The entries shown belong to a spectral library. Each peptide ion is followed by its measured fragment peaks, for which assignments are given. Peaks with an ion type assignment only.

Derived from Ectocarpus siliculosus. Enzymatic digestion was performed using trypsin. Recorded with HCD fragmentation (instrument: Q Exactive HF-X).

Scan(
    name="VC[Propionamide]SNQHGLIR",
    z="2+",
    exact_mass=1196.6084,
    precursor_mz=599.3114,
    productMz=np.array([110.072,175.119,246.128,274.123,458.308,462.754,541.266,549.778,590.796,595.368,723.422,837.465,924.501]),
    y=np.array([18.7,56.7,58.0,28.9,45.7,30.2,30.4,100.0,15.9,41.6,17.1,21.1,95.5]),
    ion=["imm H","y1","a2","b2","y4","y8 2+","y9-NH3 2+","y9 2+","precursor-NH3 2+","y5","y6","y7","y8"]
)
Est. probability: 0.90

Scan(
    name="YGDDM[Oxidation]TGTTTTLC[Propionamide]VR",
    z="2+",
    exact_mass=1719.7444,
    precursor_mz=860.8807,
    productMz=np.array([136.076,175.119,221.092,263.070,274.187,288.082,336.119,378.097,435.118,448.233,451.145,534.182,561.318,598.181,626.805,662.365,763.414,828.882,829.384,851.876,864.462,965.509,1004.519,1022.529,1105.568,1123.578,1206.622,1270.616]),
    y=np.array([44.7,43.4,16.2,11.9,18.3,7.5,15.2,10.9,11.2,56.9,23.8,14.6,25.4,14.9,7.6,37.4,44.9,10.5,12.2,18.7,61.9,38.1,8.9,100.0,17.5,86.5,11.2,13.8]),
    ion=["imm Y","y1","b2","internal DM[Oxidation]","y2","internal GDD","b3","internal DDM[Oxidation]","internal GDDM[Oxidation]","y3","b4","b5-CH4SO","y4","b5","y11-H2O 2+","y5","y6","precursor-CH4SO 2+","precursor-CH4SO 2+ iso1","precursor-H2O 2+","y7","y8","y9-H2O","y9","y10-H2O","y10","y11-CH4SO","y11"]
)
Est. probability: 0.90